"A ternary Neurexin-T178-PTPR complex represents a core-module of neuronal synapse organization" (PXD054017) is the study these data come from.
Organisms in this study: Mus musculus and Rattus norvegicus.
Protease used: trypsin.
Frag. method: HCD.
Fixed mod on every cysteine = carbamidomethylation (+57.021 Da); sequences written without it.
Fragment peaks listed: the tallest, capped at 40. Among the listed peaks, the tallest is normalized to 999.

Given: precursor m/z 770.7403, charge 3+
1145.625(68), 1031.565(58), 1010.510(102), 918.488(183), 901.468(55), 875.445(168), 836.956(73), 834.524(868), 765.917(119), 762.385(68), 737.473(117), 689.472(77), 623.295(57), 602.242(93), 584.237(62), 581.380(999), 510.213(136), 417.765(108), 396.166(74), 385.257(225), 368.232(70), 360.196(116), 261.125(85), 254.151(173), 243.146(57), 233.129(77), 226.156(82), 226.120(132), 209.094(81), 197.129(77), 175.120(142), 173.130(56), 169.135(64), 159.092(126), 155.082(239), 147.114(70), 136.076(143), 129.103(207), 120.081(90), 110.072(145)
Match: NKPYVSWPSSGGSEPGVPVPLR
Confidence: 0.90
Close rivals: nothing close
Chemical formula: C105H160N28O31; Mass error: +8.1 ppm; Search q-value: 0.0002; From protein: Serine/threonine-protein kinase MRCK beta (Cdc42bpb, Q7TT49); Order not fixed by the main ion series: N1-K2, P3-W7, P8-E14, G16-V17, P18-V19, P20-L21
Assigned peaks: y1+ (175.12) | y3+ (385.26) | y5+ (581.38) | y7+ (737.47) | y8+ (834.52) | y8++ (417.77) | b2+ (243.15) | b7+ (875.45) | y3-NH3+ (368.23) | b2-NH3+ (226.12) | int(PG) (155.08) | int(VP-CO) (169.14) | int(VP) (197.13) | int(KP) (226.16) | int(PY-CO) (233.13) | int(PGV) (254.15) | int(PY) (261.13) | int(PYV) (360.20) | Y immonium (136.08) | W immonium (159.09)